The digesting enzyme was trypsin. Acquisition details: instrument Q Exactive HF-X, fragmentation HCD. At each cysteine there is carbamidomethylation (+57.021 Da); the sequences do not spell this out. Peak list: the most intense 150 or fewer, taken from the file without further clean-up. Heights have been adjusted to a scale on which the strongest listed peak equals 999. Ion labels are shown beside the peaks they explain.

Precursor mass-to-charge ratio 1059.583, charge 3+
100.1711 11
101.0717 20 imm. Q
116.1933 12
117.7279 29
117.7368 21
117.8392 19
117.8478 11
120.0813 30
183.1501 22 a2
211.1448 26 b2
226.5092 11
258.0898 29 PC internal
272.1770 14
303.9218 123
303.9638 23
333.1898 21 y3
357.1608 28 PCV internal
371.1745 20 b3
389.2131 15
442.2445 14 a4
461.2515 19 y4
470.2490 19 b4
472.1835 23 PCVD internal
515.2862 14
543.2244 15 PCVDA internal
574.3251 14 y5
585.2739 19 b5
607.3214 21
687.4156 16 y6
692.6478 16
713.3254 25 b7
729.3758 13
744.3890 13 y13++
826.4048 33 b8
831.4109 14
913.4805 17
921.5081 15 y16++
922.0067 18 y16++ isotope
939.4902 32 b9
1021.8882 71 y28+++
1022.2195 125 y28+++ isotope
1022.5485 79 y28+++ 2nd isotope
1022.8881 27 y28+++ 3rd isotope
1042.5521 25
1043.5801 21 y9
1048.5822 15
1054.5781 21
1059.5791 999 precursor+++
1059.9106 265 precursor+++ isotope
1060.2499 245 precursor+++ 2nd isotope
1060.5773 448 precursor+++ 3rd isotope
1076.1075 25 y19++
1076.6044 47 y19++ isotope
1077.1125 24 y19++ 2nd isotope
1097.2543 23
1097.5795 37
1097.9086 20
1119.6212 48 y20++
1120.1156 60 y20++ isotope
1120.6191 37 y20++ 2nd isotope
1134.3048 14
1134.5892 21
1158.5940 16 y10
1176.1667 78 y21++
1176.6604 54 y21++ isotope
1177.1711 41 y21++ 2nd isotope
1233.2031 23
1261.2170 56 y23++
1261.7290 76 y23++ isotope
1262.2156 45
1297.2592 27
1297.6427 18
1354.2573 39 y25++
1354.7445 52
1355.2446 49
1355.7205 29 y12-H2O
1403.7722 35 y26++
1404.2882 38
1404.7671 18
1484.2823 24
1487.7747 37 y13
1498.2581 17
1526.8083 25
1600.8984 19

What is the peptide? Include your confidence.
IPCVDAGLISPLVQLLNSKDQEVLLQTGR 99%